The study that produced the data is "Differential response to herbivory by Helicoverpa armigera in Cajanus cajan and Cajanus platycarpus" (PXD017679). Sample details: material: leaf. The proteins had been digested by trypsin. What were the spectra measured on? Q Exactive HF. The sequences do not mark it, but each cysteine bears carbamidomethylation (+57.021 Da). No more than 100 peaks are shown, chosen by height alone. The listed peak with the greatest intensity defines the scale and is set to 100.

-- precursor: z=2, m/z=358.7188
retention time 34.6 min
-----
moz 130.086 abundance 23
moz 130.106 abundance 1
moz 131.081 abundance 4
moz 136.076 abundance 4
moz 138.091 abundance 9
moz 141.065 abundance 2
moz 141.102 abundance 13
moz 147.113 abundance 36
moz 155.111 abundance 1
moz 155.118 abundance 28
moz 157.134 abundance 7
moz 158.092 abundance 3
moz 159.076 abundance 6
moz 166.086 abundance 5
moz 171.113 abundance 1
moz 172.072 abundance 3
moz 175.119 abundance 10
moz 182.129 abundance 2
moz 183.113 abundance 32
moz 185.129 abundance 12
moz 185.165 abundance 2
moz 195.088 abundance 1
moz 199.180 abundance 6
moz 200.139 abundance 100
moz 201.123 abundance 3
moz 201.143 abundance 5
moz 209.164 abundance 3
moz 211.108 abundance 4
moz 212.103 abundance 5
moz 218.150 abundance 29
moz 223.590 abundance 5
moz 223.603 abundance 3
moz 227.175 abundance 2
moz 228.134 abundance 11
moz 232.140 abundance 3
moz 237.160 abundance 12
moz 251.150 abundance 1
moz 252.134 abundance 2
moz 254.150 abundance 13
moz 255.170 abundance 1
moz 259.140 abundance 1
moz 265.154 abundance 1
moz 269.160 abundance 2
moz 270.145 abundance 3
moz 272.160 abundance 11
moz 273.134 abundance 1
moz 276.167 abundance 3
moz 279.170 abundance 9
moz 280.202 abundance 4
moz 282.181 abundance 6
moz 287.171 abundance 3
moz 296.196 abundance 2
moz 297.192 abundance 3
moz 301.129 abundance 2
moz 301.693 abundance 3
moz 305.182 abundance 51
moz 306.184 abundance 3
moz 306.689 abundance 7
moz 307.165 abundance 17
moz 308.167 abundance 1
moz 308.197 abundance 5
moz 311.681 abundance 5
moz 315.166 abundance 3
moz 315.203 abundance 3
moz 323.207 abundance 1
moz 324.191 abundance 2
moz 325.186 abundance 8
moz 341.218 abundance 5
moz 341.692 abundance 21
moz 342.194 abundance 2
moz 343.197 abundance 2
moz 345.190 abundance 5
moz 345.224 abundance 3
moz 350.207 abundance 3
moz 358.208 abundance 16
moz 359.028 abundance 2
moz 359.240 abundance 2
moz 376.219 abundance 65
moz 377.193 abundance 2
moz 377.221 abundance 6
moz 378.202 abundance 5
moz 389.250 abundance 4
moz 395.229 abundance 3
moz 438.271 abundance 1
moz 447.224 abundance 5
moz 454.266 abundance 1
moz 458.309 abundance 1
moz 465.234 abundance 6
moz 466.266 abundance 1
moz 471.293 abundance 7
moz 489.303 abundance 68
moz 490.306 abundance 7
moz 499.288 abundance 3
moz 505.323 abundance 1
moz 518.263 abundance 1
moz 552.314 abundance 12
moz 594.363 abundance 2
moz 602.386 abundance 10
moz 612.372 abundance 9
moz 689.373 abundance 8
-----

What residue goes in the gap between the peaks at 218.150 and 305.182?
Observed difference: 87.032. Matching residue: serine (S). Residue mass: 87.032.

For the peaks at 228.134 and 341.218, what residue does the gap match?
That is a gap of 113.084, so it matches leucine or isoleucine (L/I) (residue mass 113.084).

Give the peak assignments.
- 147.113: y1
- 218.150: y2
- 305.182: y3
- 376.219: y4
- 489.303: y5
- 602.386: y6
- 228.134: b2
- 341.218: b3
- 499.288: b5
- 130.086: y1-NH3
- 201.123: y2-NH3
- 287.171: y3-H2O
- 358.208: y4-H2O
- 471.293: y5-H2O
- 211.108: b2-NH3
- 323.207: b3-H2O
- 324.191: b3-NH3
- 395.229: b4-NH3
- 552.314: b6-H2O
- 200.139: a2
- 350.207: parent-NH3 2+
- 131.081: int(AS-CO)
- 141.065: int(AS-H2O)
- 157.134: int(LA-CO)
- 159.076: int(AS)
- 185.129: int(LA)
- 199.180: int(LL-CO)
- 227.175: int(LL)
- 254.150: int(LAS-H2O)
- 272.160: int(LAS)
- 343.197: int(LASA)
- 201.143: a2 iso1
- 306.184: y3 iso1
- 377.221: y4 iso1
- 490.306: y5 iso1

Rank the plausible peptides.
NLLASAK
Certainty: confident, 99%
Next best: -

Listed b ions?
b2, b3 and b5.

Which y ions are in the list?
y1, y2, y3, y4, y5 and y6.

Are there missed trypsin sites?
The peptide contains none.